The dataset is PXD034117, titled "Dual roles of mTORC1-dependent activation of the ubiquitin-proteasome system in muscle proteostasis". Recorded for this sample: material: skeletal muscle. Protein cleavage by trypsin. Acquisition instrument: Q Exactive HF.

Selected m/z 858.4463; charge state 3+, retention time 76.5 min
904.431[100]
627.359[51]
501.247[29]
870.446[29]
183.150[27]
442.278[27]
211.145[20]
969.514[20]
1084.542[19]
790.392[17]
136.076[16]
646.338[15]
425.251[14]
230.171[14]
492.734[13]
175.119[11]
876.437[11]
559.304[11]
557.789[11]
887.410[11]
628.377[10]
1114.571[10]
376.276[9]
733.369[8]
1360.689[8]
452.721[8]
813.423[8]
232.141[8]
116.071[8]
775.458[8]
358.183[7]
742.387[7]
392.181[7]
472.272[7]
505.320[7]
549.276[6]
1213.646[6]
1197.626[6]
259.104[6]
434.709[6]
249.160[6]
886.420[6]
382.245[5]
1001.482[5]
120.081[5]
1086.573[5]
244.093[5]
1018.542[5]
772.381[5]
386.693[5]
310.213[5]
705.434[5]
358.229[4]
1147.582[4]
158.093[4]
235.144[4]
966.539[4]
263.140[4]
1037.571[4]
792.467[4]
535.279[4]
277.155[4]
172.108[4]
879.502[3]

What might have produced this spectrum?
(+229.16)-GANSSSGNPLVYLDVGADGQPLGR
Match confidence: secure

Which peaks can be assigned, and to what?
y1 at 175.119, y2 at 232.141, y4 at 442.278, y6 at 627.359, y7 at 742.387, y8 at 813.423, y9 at 870.446, y10 at 969.514, y11 at 1084.542, y12 at 1197.626, y13 at 1360.689, b2 at 358.229, b3 at 472.272, b4 at 559.304, b5 at 646.338, b6 at 733.369, b7 at 790.392, b8 at 904.431, b9 at 1001.482, b10 at 1114.571, b11 at 1213.646, y1-17 at 158.093, y4-17 at 425.251, y5-17(2+) at 277.155, b7-18 at 772.381, b8-18 at 886.420, b8-17 at 887.410, a8 at 876.437, a10 at 1086.573, internal PL-28 at 183.150, internal PL at 211.145, internal VY-28 at 235.144, internal GAD at 244.093, internal SGN at 259.104, internal VY at 263.140, internal PLV at 310.213, internal YLD at 392.181, immonium Y at 136.076, intact tag at 230.171